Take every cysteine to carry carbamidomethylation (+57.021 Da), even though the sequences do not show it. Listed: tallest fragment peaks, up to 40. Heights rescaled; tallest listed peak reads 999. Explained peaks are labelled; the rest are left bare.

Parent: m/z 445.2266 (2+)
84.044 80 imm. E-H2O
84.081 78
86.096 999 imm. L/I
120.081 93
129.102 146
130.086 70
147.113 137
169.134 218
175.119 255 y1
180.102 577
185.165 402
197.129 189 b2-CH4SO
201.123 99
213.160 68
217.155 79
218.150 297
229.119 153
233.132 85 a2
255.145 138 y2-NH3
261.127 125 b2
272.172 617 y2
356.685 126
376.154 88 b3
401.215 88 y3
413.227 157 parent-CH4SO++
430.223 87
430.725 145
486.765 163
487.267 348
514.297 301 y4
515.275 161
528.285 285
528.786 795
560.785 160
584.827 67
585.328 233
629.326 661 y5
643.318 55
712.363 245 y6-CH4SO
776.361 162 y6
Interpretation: LM(ox)DLEPR [confident]
Modified residues: oxidation on M2
Precursor mass error: +1.3 ppm
Cleavages seen: 6 of 6
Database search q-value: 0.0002
Source protein: Magnesium transporter (KIW84_057140, A0A9D4X523)
Taxon: Pisum sativum
Neutral mass: 888.439 Da
Residues the ladder does not order: none

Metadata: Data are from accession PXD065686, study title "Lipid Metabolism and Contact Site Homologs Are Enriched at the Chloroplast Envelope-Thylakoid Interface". Sample from Lathyrus oleraceus. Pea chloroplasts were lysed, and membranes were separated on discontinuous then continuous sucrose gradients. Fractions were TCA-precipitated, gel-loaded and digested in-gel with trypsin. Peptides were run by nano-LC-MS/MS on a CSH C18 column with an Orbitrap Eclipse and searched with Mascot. The proteins underwent trypsin digestion. Run on Orbitrap Eclipse.